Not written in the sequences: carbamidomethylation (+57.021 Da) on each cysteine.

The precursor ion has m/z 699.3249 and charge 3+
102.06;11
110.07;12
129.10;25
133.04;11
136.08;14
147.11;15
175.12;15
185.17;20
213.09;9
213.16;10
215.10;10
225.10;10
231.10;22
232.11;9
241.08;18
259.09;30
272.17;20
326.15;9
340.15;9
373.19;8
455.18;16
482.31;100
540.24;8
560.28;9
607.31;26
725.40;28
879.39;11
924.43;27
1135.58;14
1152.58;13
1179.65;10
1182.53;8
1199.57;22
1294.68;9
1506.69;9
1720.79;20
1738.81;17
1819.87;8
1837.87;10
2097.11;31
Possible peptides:
1) EEVDVSHTPETM[Oxidation]NEPLPR (confidence 0.90)
Modifications: oxidation on M12 | Monoisotopic mass: 2094.9528 Da | Precursor mass error: +0.0 ppm | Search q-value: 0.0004 | Order not fixed by the main ion series: D4-T8, P9-M12, N13-E14, P15-L16
Matched peaks: a1 102.06; imm H 110.07; y1 175.12; internal-VD 215.10; internal-SH 225.10; a2 231.10; b2-H2O 241.08; b2 259.09; y2 272.17; internal-SHT 326.15; b3-H2O 340.15; b4-H2O 455.18; y4 482.31; y6 725.40; b8-H2O 879.39; y10-CH4SO 1135.58; y10 1199.57; y13-H2O 1506.69; y15-H2O 1720.79; y15 1738.81; y16-H2O 1819.87; y16 1837.87

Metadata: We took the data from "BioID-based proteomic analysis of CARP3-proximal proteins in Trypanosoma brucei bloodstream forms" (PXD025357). The origin of the sample is Trypanosoma brucei. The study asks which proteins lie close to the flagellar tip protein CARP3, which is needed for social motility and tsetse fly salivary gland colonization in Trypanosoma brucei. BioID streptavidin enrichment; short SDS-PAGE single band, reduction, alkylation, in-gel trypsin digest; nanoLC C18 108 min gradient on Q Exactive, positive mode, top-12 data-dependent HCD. The sample: material: cells; time: bloodstream form. Proteins were cut into peptides with trypsin. MS/MS acquired on Q Exactive. Note that fragments of known charge are reported as if singly charged.